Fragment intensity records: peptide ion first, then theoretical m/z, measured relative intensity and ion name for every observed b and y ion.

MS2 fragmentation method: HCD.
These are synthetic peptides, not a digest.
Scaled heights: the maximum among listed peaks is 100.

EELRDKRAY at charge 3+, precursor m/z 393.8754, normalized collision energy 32
182.081  19% = y1+
253.118  4% = y2+
269.161  7% = y4++
404.725  67% = y6++
409.219  29% = y3+
461.267  100% = y7++
464.254  14% = b7++
499.773  63% = b8++
525.788  50% = y8++
528.278  3% = b4+
537.314  40% = y4+
643.305  4% = b5+
652.341  24% = y5+
771.400  2% = b6+

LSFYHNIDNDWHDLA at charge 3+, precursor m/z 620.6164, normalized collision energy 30
201.123  89% = b2+
203.139  8% = y2+
455.225  51% = y4+
641.304  41% = y5+
648.314  7% = b5+
675.297  62% = y11++
756.331  15% = y6+
756.829  20% = y12++
762.357  26% = b6+
771.842  8% = b12++
829.355  43% = b13++
830.363  82% = y13++
870.374  30% = y7+
873.879  100% = y14++
985.401  30% = y8+
990.468  7% = b8+
1098.485  15% = y9+
1212.528  22% = y10+
1349.587  6% = y11+

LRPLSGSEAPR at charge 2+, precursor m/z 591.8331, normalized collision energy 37
175.119  12% = y1+
270.192  27% = b2+
272.172  7% = y2+
343.209  22% = y3+
420.732  1% = b8++
456.251  1% = b9++
457.241  13% = y9++
472.251  1% = y4+
480.329  1% = b4+
535.291  5% = y10++
559.283  2% = y5+
567.361  1% = b5+
616.305  6% = y6+
624.383  1% = b6+
703.337  23% = y7+
711.415  4% = b7+
816.421  9% = y8+
840.457  28% = b8+
911.495  17% = b9+
913.474  100% = y9+
1008.547  3% = b10+

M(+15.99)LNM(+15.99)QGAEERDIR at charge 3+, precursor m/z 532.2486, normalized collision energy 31
175.119  7% = y1+
261.127  17% = b2+
280.169  2% = y4++
288.203  100% = y2+
344.690  12% = y5++
375.170  6% = b3+
403.230  1% = y3+
409.212  4% = y6++
444.730  5% = y7++
473.241  29% = y8++
522.205  2% = b4+
537.270  19% = y9++
559.331  2% = y4+
610.788  24% = y10++
654.271  5% = b11++
667.810  85% = y11++
688.374  1% = y5+
724.352  17% = y12++

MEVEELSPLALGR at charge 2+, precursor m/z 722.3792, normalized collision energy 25
175.119  3% = y1+
232.140  16% = y2+
261.090  69% = b2+
313.703  1% = y6++
345.224  12% = y3+
360.159  30% = b3+
416.262  7% = y4+
478.282  1% = y9++
489.201  17% = b4+
529.346  2% = y5+
542.803  2% = y10++
592.338  10% = y11++
618.244  23% = b5+
626.398  76% = y6+
656.859  2% = y12++
713.430  100% = y7+
731.328  19% = b6+
818.360  11% = b7+
826.515  52% = y8+
915.413  1% = b8+
955.557  42% = y9+
1028.497  2% = b9+
1084.600  48% = y10+
1099.534  3% = b10+
1183.668  30% = y11+
1212.618  3% = b11+
1312.711  2% = y12+

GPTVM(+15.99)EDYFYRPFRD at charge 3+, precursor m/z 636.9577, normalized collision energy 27
134.045  1% = y1+
155.081  17% = b2+
256.129  24% = b3+
345.688  1% = y5++
355.198  4% = b4+
427.219  1% = y6++
500.754  2% = y7++
502.233  2% = b5+
534.267  3% = y4+
582.285  22% = y8++
631.276  40% = b6+
639.799  12% = y9++
688.303  1% = b11++
704.320  33% = y10++
777.838  100% = y11++
827.372  51% = y12++
877.896  53% = y13++
926.422  2% = y14++

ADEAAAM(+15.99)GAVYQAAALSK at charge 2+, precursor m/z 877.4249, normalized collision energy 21
147.113  6% = y1+
187.071  8% = b2+
234.145  39% = y2+
316.114  22% = b3+
347.229  29% = y3+
387.151  35% = b4+
418.266  32% = y4+
458.188  47% = b5+
489.303  18% = y5+
529.225  44% = b6+
560.340  18% = y6+
613.316  5% = y12++
648.834  11% = y13++
676.261  45% = b7+
684.353  24% = y14++
688.399  21% = y7+
719.872  22% = y15++
733.282  11% = b8+
784.393  16% = y16++
804.319  29% = b9+
851.462  84% = y8+
903.388  42% = b10+
950.531  46% = y9+
1021.568  23% = y10+
1066.451  11% = b11+
1078.589  100% = y11+
1194.510  8% = b12+
1225.625  67% = y12+
1265.547  8% = b13+
1296.662  71% = y13+
1336.584  13% = b14+
1367.699  26% = y14+
1407.621  11% = b15+
1438.736  4% = y15+
1520.705  13% = b16+
1607.737  2% = b17+

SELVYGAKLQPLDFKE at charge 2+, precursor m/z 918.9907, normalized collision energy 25
148.060  1% = y1+
217.082  35% = b2+
276.155  35% = y2+
330.166  100% = b3+
423.224  69% = y3+
429.234  50% = b4+
538.251  20% = y4+
545.301  1% = b10++
592.298  10% = b5+
593.827  1% = b11++
623.346  3% = y11++
649.319  5% = b6+
651.335  2% = y5+
704.877  32% = y12++
707.882  6% = b13++
720.356  12% = b7+
748.388  78% = y6+
754.411  22% = y13++
781.417  4% = b14++
810.953  28% = y14++
845.464  6% = b15++
848.451  4% = b8+
875.475  2% = y15++
876.446  8% = y7+
961.535  19% = b9+
989.530  14% = y8+
1089.594  56% = b10+
1117.625  14% = y9+
1186.647  1% = b11+
1188.662  8% = y10+
1245.684  34% = y11+
1299.731  8% = b12+
1408.747  34% = y12+
1414.758  32% = b13+
1507.816  6% = y13+
1561.826  12% = b14+
1620.900  1% = y14+

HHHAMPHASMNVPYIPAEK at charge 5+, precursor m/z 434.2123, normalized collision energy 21
147.113  2% = y1+
206.596  1% = b3++
222.626  22% = y4++
242.114  1% = b4++
275.125  5% = b2+
276.155  6% = y2+
279.168  2% = y5++
283.463  1% = b7+++
307.142  1% = b8+++
307.634  1% = b5++
336.152  3% = b9+++
347.193  7% = y3+
356.161  1% = b6++
379.832  2% = b10+++
409.226  14% = y7++
412.184  1% = b3+
417.847  31% = b11+++
424.690  1% = b7++
444.245  100% = y4+
450.870  15% = b12+++
460.209  1% = b8++
483.221  6% = b13+++
483.221  6% = b4+
503.725  4% = b9++
537.575  1% = b14+++
557.329  10% = y5+
569.245  5% = b10++
614.262  2% = b5+
626.267  74% = b11++
675.801  91% = b12++
720.393  6% = y6+
724.327  1% = b13++
805.859  3% = b14++
817.445  7% = y7+
848.373  1% = b7+
919.410  1% = b8+

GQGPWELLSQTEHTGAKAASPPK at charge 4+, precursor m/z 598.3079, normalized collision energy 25
147.113  2% = y1+
171.113  2% = y3++
186.087  21% = b2+
243.109  5% = b3+
341.218  2% = y3+
432.230  1% = y13+++
503.927  5% = y15+++
541.621  2% = y16+++
570.325  1% = y6+
579.316  6% = y17+++
597.317  2% = y12++
622.330  3% = y18+++
647.841  7% = y13++
684.357  3% = y19+++
711.870  4% = y14++
716.355  2% = b21+++
716.708  19% = y20+++
735.715  100% = y21+++
755.386  15% = y15++
768.367  5% = b7+
811.928  9% = y16++
846.902  3% = b16++
868.471  2% = y17++
932.992  3% = y18++
1026.031  1% = y19++

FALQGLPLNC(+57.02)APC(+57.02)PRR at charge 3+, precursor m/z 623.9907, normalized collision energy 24
175.119  1% = y1+
219.113  24% = b2+
332.197  10% = b3+
343.182  1% = y5++
458.716  1% = y7++
460.255  6% = b4+
515.737  1% = y8++
517.277  2% = b5+
572.279  1% = y9++
588.303  1% = y4+
620.806  73% = y10++
630.361  4% = b6+
677.348  10% = y11++
685.356  1% = y5+
705.858  100% = y12++
756.393  1% = y6+
769.888  54% = y13++
826.430  27% = y14++
861.948  6% = y15++

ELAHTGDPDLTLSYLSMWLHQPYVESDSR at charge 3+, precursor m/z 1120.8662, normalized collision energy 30
175.119  7% = y1+
243.134  4% = b2+
262.151  59% = y2+
377.178  2% = y3+
451.230  20% = b4+
464.210  12% = y4+
552.278  20% = b5+
575.772  3% = b11++
593.253  9% = y5+
609.281  22% = y10++
665.823  3% = y11++
675.830  4% = b13++
692.321  4% = y6+
724.326  39% = b7+
758.863  5% = y12++
855.384  4% = y7+
857.420  4% = b16++
867.899  4% = y14++
924.441  2% = y15++
936.406  7% = b9+
952.437  100% = y8+
1015.980  3% = b18++
1049.489  11% = y17++
1049.490  11% = b10+
1080.496  28% = y9+
1141.052  6% = b20++
1150.537  5% = b11+
1205.081  8% = b21++
1213.096  3% = y20++
1217.555  36% = y10+
1263.622  3% = b12+
1319.136  18% = y22++
1330.639  15% = y11+
1350.654  3% = b13+
1405.161  5% = y24++
1455.684  5% = y25++
1516.718  11% = y12+
1647.758  3% = y13+
1734.790  3% = y14+

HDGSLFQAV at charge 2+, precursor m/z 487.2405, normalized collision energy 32
118.086  32% = y1+
189.123  32% = y2+
253.093  13% = b2+
310.115  4% = b3+
317.182  1% = y3+
329.153  10% = b6++
393.182  1% = b7++
397.147  14% = b4+
428.701  3% = b8++
510.231  100% = b5+
657.299  62% = b6+
785.358  31% = b7+
856.395  9% = b8+